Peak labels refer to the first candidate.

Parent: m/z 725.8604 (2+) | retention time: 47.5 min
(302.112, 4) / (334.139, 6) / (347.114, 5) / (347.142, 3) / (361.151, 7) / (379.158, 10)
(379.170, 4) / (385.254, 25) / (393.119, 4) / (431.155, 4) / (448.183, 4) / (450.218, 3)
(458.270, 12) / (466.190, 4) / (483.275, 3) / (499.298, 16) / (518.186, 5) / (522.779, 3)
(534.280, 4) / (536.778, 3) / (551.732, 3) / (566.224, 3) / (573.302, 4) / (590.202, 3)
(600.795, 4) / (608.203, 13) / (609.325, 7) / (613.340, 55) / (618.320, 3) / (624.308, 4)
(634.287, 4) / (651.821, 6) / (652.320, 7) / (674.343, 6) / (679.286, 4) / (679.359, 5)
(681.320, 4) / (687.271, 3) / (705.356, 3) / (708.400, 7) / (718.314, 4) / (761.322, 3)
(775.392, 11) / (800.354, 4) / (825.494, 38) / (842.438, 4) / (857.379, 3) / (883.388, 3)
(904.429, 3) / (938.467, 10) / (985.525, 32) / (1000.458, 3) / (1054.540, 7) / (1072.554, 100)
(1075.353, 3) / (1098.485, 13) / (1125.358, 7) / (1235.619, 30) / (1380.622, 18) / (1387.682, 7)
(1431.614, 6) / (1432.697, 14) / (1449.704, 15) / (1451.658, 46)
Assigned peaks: {"y3": 385.254, "y4": 499.298, "y5": 613.340, "y7": 825.494, "y8": 985.525, "y9": 1072.554, "y9^2": 536.778, "y10": 1235.619, "y10^2": 618.320, "b3": 379.158, "b4": 466.190, "y9-H2O": 1054.540, "b3-H2O": 361.151, "b4-H2O": 448.183}
Top hit: NTYSC[Carbamidomethyl]VLNNPIR
Reliability: 0.65
Could also be: NTYSC[Carbamidomethyl]VINNPIR (prob. 0.30)
These differ only by I and L, which have the same mass.
Measured neutral mass: 1449.706 Da
Probable co-eluting peptide: APWC[Carbamidomethyl]YTTDPSVR, charge 2, m/z 726.83; its peaks: y4 458.270, y5 573.302, y6 674.343, y7 775.392, y9 1098.485

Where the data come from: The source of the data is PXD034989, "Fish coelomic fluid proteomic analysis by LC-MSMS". Cleavage enzyme: trypsin. Instrument of acquisition: timsTOF Pro.